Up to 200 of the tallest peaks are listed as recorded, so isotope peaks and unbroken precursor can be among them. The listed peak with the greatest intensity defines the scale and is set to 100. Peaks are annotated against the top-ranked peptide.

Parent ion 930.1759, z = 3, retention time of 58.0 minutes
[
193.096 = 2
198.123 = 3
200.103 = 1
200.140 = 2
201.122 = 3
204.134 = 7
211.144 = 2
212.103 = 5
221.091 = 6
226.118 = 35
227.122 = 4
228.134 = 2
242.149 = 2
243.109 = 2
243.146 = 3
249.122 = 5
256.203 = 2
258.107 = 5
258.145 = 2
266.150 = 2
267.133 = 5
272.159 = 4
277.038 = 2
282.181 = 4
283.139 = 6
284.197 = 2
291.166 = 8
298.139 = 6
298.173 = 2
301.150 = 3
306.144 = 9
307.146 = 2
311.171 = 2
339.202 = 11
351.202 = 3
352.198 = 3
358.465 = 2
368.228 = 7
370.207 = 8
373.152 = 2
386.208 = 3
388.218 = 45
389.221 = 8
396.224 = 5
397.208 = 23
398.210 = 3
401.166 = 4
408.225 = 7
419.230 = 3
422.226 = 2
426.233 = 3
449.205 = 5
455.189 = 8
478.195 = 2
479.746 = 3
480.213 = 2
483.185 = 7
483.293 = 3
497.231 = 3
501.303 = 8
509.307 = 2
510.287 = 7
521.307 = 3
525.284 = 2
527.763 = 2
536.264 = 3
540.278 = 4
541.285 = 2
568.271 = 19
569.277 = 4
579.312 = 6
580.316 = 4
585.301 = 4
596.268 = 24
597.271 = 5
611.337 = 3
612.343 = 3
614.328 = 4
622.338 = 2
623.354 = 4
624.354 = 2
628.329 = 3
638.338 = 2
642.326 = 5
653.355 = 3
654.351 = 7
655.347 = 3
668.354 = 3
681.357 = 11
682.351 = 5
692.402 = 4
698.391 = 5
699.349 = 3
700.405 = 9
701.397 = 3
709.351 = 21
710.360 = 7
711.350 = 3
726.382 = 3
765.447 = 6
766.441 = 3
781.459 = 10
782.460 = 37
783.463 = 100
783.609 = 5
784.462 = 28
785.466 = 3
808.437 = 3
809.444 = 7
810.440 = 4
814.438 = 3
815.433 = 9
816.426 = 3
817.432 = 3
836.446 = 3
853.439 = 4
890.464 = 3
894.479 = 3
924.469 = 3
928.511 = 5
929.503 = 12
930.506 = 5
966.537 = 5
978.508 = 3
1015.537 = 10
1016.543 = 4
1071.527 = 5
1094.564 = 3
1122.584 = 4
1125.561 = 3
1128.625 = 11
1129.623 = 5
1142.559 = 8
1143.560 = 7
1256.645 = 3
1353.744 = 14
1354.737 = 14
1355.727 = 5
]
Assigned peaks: y2 (204.134), y3 (291.166), y4 (388.218), y5 (501.303), y7 (700.405), y8 (815.433), y9 (928.511), y10 (1015.537), y11 (1128.625), y13 (1353.744), b3 (243.109), b8 (726.382), b10 (894.479), b12 (1122.584), y4-H2O (370.207), y5-H2O (483.293), y5-H2O^2+ (242.149), y6-NH3 (612.343), y13-H2O^2+ (668.354), internal-AGE (258.107), internal-LPA (282.181), internal-GLL (284.197), internal-IPQ (339.202), internal-PALD (397.208), internal-SIPQ (426.233), internal-PQLSLD (654.351), y4 M+1 (389.221), internal-PALD M+1 (398.210), y10 M+1 (1016.543), y11 M+1 (1129.623), y13 M+1 (1354.737)
Likeliest peptide: [Carbamidomethyl]-GAGEAGLLPALDLSIPQLSLDAQLPSGK
P(correct): 65%
Alternatives: -
Neutral mass: 2787.506 Da

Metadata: The proteins underwent trypsin digestion. Ion dissociation was performed by HCD.